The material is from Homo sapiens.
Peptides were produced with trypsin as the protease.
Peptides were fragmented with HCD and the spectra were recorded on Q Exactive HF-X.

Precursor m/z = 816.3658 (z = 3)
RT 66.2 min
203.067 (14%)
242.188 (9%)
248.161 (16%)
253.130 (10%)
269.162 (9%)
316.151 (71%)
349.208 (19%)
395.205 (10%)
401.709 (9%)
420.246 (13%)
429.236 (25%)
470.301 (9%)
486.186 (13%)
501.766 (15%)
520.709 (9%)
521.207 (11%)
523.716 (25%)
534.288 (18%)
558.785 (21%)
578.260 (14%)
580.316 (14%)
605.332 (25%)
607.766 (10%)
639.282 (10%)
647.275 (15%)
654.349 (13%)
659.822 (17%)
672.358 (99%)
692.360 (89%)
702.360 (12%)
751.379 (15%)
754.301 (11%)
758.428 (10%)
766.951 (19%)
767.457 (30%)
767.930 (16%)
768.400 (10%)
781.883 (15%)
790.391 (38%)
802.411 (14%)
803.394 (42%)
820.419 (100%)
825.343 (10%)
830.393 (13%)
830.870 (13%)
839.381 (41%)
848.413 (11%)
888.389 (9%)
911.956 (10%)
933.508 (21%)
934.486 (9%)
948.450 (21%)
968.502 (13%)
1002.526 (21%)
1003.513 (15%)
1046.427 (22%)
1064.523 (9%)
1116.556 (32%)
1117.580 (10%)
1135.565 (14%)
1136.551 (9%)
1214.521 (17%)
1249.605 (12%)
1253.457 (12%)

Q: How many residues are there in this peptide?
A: The peptide has 22 residues.

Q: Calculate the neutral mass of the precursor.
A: 2446.076 Da, where the mass equals 3 times (m/z − 1.00728).

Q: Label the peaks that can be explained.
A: 203.067 b2+, 242.188 int(LK), 248.161 y2+, 316.151 b3+, 349.208 y3+, 401.709 y8-H2O++, 420.246 y4+, 429.236 b4+, 470.301 int(DILK), 501.766 y10-H3PO4++, 534.288 y5+, 558.785 y11-H3PO4++, 605.332 y6+, 654.349 b6-H2O+, 672.358 b6+, 692.360 y7+, 802.411 y8-H2O+, 803.394 y8-NH3+, 820.419 y8+, 839.381 y16-H3PO4++, 933.508 y9+, 1002.526 y10-H3PO4+, 1064.523 b10-H3PO4+, 1135.565 b11-H3PO4+, 1249.605 b12-H3PO4+

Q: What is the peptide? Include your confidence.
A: SDILKDPPS[+79.9663]EANS[+79.9663]IQSANATTK [confident]

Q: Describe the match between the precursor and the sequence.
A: Referenced to the computed m/z of 816.3628, the error is +3.7 ppm.

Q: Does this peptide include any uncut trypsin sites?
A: 1 skipped, after K5.

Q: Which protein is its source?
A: RING1 and YY1-binding protein (RYBP, Q8N488), residues 115 to 136.